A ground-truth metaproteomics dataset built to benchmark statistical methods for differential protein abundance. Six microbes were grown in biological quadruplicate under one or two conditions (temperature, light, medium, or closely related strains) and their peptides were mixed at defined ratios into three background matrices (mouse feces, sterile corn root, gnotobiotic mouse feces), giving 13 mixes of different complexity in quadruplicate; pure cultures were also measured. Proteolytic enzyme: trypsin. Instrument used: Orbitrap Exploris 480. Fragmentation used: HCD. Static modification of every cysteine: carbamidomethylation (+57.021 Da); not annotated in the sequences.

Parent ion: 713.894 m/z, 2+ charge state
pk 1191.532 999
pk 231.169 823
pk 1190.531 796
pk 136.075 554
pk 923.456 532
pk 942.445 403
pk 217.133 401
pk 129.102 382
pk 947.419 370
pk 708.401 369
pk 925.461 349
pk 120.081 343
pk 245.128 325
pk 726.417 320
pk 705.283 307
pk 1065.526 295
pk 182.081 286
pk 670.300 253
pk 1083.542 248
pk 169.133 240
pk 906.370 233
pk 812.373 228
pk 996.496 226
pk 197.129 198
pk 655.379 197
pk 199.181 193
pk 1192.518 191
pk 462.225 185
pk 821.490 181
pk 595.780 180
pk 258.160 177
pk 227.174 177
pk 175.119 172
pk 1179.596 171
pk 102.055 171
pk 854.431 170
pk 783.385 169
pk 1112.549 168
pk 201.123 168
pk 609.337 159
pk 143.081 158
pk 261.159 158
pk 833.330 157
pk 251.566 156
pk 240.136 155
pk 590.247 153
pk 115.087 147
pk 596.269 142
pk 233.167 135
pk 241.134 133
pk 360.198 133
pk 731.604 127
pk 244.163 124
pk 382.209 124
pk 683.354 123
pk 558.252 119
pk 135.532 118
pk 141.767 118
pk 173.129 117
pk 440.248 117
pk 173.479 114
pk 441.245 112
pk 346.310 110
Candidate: AAPVTGADEIASLLV
ID confidence: high, 99%
Next best: none in contention
Modifications: none | Elemental formula: C63H107N15O22 | Monoisotopic mass: 1425.7715 Da | Matched intensity: 17% | Observed mass: 1425.773 Da
Peak labels:
pk 1191.532 999 (none)
pk 231.169 823 (y2+)
pk 1190.531 796 (none)
pk 136.075 554 (none)
pk 923.456 532 (none)
pk 942.445 403 (none)
pk 217.133 401 (none)
pk 129.102 382 (none)
pk 947.419 370 (none)
pk 708.401 369 (none)
pk 925.461 349 (b10+)
pk 120.081 343 (none)
pk 245.128 325 (none)
pk 726.417 320 (none)
pk 705.283 307 (none)
pk 1065.526 295 (b12-H2O+)
pk 182.081 286 (none)
pk 670.300 253 (none)
pk 1083.542 248 (none)
pk 169.133 240 (none)
pk 906.370 233 (none)
pk 812.373 228 (b9+)
pk 996.496 226 (b11+)
pk 197.129 198 (none)
pk 655.379 197 (none)
pk 199.181 193 (none)
pk 1192.518 191 (none)
pk 462.225 185 (none)
pk 821.490 181 (none)
pk 595.780 180 (none)
pk 258.160 177 (none)
pk 227.174 177 (none)
pk 175.119 172 (none)
pk 1179.596 171 (none)
pk 102.055 171 (E immonium)
pk 854.431 170 (none)
pk 783.385 169 (none)
pk 1112.549 168 (none)
pk 201.123 168 (none)
pk 609.337 159 (none)
pk 143.081 158 (b2+)
pk 261.159 158 (none)
pk 833.330 157 (none)
pk 251.566 156 (none)
pk 240.136 155 (b3+)
pk 590.247 153 (none)
pk 115.087 147 (a2+)
pk 596.269 142 (none)
pk 233.167 135 (none)
pk 241.134 133 (none)
pk 360.198 133 (none)
pk 731.604 127 (none)
pk 244.163 124 (none)
pk 382.209 124 (none)
pk 683.354 123 (none)
pk 558.252 119 (none)
pk 135.532 118 (none)
pk 141.767 118 (none)
pk 173.129 117 (none)
pk 440.248 117 (b5+)
pk 173.479 114 (none)
pk 441.245 112 (none)
pk 346.310 110 (none)